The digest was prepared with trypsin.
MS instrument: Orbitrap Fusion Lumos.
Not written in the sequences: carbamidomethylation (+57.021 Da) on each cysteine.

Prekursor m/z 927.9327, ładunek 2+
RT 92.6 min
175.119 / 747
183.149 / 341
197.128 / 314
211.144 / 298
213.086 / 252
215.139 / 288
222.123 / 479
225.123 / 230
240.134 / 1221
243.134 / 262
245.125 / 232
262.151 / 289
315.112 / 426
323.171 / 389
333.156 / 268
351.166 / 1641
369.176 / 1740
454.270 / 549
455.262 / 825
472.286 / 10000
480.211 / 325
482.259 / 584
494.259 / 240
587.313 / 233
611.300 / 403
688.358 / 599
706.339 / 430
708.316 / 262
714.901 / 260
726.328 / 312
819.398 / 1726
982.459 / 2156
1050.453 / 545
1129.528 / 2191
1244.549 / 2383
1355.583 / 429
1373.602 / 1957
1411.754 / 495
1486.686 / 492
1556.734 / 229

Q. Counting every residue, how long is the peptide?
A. The peptide is 15 residues long.

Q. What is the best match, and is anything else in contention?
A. (pyro)-QKELEDFYMTDPISR
Probability: 0.99

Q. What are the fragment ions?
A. y1+ 175.119; internal PI-CO 183.149; internal PI 211.144; internal DP 213.086; internal EL-CO 215.139; b2-H2O+ 222.123; internal EL-H2O 225.123; b2+ 240.134; internal EL 243.134; y2-NH3+ 245.125; y2+ 262.151; b3-H2O+ 351.166; b3+ 369.176; y4-H2O+ 454.270; y4-NH3+ 455.262; y4+ 472.286; b4+ 482.259; y5+ 587.313; b5+ 611.300; y6+ 688.358; b6-H2O+ 708.316; b6+ 726.328; y7+ 819.398; y8+ 982.459; y9+ 1129.528; y10+ 1244.549; y11-H2O+ 1355.583; y11+ 1373.602; y12+ 1486.686

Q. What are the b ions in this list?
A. b2, b3, b4, b5 and b6.

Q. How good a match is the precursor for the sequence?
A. Expected m/z 927.9326; deviation +0.2 ppm.

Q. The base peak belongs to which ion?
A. That peak, m/z 472.286, is y4+: the last 4 residues (PISR), charge 1+.

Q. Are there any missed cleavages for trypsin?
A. 1 missed: after K2.